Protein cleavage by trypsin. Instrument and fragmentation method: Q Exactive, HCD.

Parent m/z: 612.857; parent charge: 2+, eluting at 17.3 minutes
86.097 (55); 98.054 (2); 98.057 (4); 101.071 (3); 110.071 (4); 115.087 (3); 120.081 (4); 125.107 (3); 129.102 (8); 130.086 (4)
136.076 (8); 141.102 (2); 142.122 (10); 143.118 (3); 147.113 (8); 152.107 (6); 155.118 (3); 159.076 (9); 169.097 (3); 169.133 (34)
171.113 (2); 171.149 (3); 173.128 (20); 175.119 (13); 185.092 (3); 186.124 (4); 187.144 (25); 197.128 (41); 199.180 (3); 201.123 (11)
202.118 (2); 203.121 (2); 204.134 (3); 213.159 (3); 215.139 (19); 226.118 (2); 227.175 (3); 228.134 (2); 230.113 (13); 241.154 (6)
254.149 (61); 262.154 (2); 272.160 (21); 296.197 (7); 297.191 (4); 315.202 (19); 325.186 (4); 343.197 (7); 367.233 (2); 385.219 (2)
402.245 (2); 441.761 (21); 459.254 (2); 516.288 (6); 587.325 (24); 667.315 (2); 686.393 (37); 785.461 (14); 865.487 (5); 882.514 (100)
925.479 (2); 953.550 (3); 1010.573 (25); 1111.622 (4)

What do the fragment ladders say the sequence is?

The neutral mass of the precursor (m/z 612.857, 2+) is 1223.699 Da.

y series from the C-terminal end, starting value H2O + H+ (19.018):
y1 175.119: +156.101 = R
y3 402.245: +227.126 = a gap, perhaps A + R, or L/I + N, or Q + V
y4 516.288: +114.043 = N
y5 587.325: +71.037 = A
y6 686.393: +99.068 = V
y7 785.461: +99.068 = V
y8 882.514: +97.053 = P
y9 953.550: +71.036 = A
y10 1010.573: +57.023 = G
y11 1111.622: +101.049 = T
MH+ minus the last y ion: 113.08 = L/I

b ions read from the N-terminal end; the starting point is a proton (1.007):
b2 215.139: +214.132 = a gap, perhaps L/I + T
b3 272.160: +57.021 = G
b4 343.197: +71.037 = A

These steps get as far as LTGAPVVAN(227.126 Da)R, leaving the gaps open. I and L are not distinguished.

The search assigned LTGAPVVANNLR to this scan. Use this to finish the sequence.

NL weighs 227.127, for the gap of 227.126.
Total: 1223.699 Da calculated, 1223.699 Da from the precursor.

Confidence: 0.99
Labelled peaks:
| m/z | ion |
|---|---|
| 86.097 | Imm-L/I |
| 141.102 | int AP-CO |
| 143.118 | int VA-CO |
| 159.076 | int TG |
| 169.097 | int AP |
| 171.113 | int VA |
| 175.119 | y1 |
| 187.144 | a2 |
| 197.128 | b2-H2O |
| 215.139 | b2 |
| 226.118 | int GAP |
| 228.134 | int NL |
| 230.113 | int TGA |
| 254.149 | b3-H2O |
| 272.160 | b3 |
| 296.197 | int PVV |
| 315.202 | a4 |
| 325.186 | b4-H2O |
| 343.197 | b4 |
| 367.233 | int APVV |
| 385.219 | y3-NH3 |
| 402.245 | y3 |
| 441.761 | y8++ |
| 516.288 | y4 |
| 587.325 | y5 |
| 686.393 | y6 |
| 785.461 | y7 |
| 865.487 | y8-NH3 |
| 882.514 | y8 |
| 953.550 | y9 |
| 1010.573 | y10 |
| 1111.622 | y11 |